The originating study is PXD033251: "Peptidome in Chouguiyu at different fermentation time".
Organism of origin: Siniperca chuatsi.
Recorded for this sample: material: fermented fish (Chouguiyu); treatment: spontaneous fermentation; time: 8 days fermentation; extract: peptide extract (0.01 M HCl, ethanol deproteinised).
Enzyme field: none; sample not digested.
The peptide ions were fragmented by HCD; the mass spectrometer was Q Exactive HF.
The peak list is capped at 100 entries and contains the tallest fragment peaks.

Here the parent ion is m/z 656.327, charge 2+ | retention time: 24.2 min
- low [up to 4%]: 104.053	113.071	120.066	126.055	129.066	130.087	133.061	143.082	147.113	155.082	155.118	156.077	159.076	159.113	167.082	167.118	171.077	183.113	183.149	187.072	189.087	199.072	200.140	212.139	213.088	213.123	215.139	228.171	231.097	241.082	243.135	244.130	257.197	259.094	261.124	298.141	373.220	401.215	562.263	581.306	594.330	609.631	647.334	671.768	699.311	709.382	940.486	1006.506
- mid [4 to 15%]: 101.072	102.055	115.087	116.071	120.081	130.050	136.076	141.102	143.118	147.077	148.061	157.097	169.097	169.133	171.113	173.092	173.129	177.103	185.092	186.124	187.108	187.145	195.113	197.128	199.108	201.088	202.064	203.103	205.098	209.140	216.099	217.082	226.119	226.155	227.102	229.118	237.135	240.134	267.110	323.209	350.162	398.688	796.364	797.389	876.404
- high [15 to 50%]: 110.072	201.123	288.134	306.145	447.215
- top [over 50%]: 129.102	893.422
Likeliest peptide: GFTLPPHNSRGE
Match confidence: 99%
PTMs: none
Chemical formula: C57H86N18O18
Intensity explained: 36%
Annotation: imm. E 102.06, imm. H 110.07, imm. F 120.08, y1-H2O 130.05, y1 148.06, a2 177.10, y2-H2O 187.07, b2 205.10, b3-H2O 288.13, b3 306.15, y6++ 350.16, y7++ 398.69, b4-H2O 401.22, y8++ 447.22, y5 562.26, y6 699.31, y7 796.36, y8-NH3 876.40, y8 893.42, y9 1006.51